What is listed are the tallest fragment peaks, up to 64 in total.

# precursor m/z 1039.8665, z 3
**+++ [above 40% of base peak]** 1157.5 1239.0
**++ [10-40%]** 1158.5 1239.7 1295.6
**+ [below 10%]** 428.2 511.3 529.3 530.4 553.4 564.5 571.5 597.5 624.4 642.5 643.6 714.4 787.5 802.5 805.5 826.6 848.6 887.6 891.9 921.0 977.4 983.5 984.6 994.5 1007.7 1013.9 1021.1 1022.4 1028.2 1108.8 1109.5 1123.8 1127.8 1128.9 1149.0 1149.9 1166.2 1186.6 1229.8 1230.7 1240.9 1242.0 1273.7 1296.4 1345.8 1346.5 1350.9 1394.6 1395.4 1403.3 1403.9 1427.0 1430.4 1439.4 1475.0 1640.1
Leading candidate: VAAADTIYPFTQAENVWLPNK[Carbamidomethyl]NDIIEK
Estimated confidence: 20%
Not ruled out: VAAADTIYPFTQAENVWLPNKND[Carbamidomethyl]IIEK 5%; VAAADTIYPFTQAENVWLPNKNDIIE[Carbamidomethyl]K 5%
Localization is not certain.
Observed mass: 3116.578 Da
Labelled peaks (best match):
  1127.8 y9
  1427.0 y11 +WL
  1157.5 y19^2
  1239.0 y20^2 +Y
  1295.6 y21^2 +I
  1345.8 y22^2 +T
  1403.3 y23^2 +D
  642.5 b7
  805.5 b8 +Y
  624.4 b7-H2O
  787.5 b8-H2O
  643.6 b7 13C
  1128.9 y9 13C

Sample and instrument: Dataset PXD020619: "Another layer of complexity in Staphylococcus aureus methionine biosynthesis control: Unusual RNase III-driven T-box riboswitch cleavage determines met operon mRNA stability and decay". Sample source (organism): Staphylococcus aureus subsp. aureus str. Newman. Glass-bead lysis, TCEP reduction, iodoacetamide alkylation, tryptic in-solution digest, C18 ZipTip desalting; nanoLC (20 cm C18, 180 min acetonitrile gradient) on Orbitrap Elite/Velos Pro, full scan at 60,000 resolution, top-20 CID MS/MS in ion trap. Recorded for this sample: strain: Newman; material: cells; medium: chemically defined medium without methionine; treatment: methionine addition after methionine deprivation; dose: 10 mM methionine; time: 240 min after methionine addition; method: Orbitrap Elite, label-free. Proteins were subjected to digestion with trypsin. MS/MS fragmentation: CID. Fragment masses are of low resolution, good to about 0.5 m/z.